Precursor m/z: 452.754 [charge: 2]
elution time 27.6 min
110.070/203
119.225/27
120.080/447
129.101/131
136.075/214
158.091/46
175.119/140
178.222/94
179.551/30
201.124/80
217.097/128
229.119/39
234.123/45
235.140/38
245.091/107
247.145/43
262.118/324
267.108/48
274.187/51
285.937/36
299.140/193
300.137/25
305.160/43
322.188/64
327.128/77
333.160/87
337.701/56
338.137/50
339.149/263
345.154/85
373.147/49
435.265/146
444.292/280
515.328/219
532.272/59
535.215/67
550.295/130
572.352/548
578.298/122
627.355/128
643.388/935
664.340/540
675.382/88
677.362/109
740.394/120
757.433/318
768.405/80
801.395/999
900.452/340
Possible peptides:
1. FNAGAGIVR	secure, 99%
Chemical formula: C40H65N13O11 | Calculated mass: 903.4926 Da | Bonds covered: 7 of 8 | Precursor neutral mass: 903.493 Da | Residues the ladder does not order: G6-I7
Peak identities:
110.070/203 [unknown]
119.225/27 [unknown]
120.080/447 [Imm-F]
129.101/131 [unknown]
136.075/214 [unknown]
158.091/46 [y1-NH3+]
175.119/140 [y1+]
178.222/94 [unknown]
179.551/30 [unknown]
201.124/80 [unknown]
217.097/128 [unknown]
229.119/39 [unknown]
234.123/45 [a2+]
235.140/38 [unknown]
245.091/107 [b2-NH3+]
247.145/43 [unknown]
262.118/324 [b2+]
267.108/48 [unknown]
274.187/51 [y2+]
285.937/36 [unknown]
299.140/193 [unknown]
300.137/25 [unknown]
305.160/43 [a3+]
322.188/64 [unknown]
327.128/77 [unknown]
333.160/87 [unknown]
337.701/56 [unknown]
338.137/50 [unknown]
339.149/263 [unknown]
345.154/85 [unknown]
373.147/49 [b4-NH3+]
435.265/146 [unknown]
444.292/280 [y4+]
515.328/219 [y5+]
532.272/59 [unknown]
535.215/67 [unknown]
550.295/130 [unknown]
572.352/548 [y6+]
578.298/122 [unknown]
627.355/128 [unknown]
643.388/935 [y7+]
664.340/540 [unknown]
675.382/88 [unknown]
677.362/109 [unknown]
740.394/120 [unknown]
757.433/318 [y8+]
768.405/80 [unknown]
801.395/999 [unknown]
900.452/340 [unknown]

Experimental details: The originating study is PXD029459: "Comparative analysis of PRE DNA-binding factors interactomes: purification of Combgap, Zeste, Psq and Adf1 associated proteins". Sampled organism(s): Drosophila melanogaster. Experimental condition: strain: S2 cells; material: nuclear extract; extract: immunoprecipitation eluate. Digestion protease: trypsin. Measurements were performed with Orbitrap Fusion Lumos as the instrument.